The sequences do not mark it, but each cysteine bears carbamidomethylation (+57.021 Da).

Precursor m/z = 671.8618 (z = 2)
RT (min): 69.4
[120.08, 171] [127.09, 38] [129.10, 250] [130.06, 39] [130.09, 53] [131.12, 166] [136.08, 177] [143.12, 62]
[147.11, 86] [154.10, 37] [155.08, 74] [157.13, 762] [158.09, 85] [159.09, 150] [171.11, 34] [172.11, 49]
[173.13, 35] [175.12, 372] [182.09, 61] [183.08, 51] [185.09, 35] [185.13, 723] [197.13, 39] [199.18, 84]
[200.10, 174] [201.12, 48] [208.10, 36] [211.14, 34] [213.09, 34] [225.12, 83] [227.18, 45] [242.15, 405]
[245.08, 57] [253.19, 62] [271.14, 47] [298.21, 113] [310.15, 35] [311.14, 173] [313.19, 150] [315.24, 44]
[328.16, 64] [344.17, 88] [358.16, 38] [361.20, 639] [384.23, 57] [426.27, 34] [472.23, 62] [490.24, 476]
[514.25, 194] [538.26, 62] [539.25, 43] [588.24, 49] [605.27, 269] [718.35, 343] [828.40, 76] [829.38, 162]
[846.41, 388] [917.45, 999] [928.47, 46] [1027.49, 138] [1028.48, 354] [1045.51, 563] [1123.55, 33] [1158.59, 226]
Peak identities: y1 = 175.12 | y2 = 361.20 | y3 = 490.24 | y4 = 605.27 | y5 = 718.35 | y6 = 846.41 | y7 = 917.45 | y8 = 1045.51 | y9 = 1158.59 | b2 = 185.13 | b3 = 298.21 | b4 = 426.27 | y1-NH3 = 158.09 | y2-NH3 = 344.17 | y3-H2O = 472.23 | y4-NH3 = 588.24 | y6-H2O = 828.40 | y6-NH3 = 829.38 | y8-H2O = 1027.49 | y8-NH3 = 1028.48 | y8-H2O++ = 514.25 | a2 = 157.13 | internal QA-CO = 172.11 | internal LI-CO = 199.18 | internal QA = 200.10 | internal LI = 227.18 | internal IQ = 242.15 | internal DE = 245.08 | internal IQA = 313.19 | internal QAQ = 328.16 | internal LDE = 358.16 | Imm-W = 159.09
Best hit: ALIQAQLDEWR (99%)
PTMs: none; Formula: C60H95N17O18; Precursor mass error: +3.7 ppm; Intensity explained: 79%; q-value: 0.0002; Source protein: Acyltransferase family protein (TDE_1989, Q73L76); Organism: Treponema denticola; Stretches of unproven order: A1-L2

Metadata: The specimen is from Treponema denticola ATCC 35405. Sample details: strain: ATCC 35405. The proteins underwent trypsin digestion. Instrument for these spectra: Q Exactive.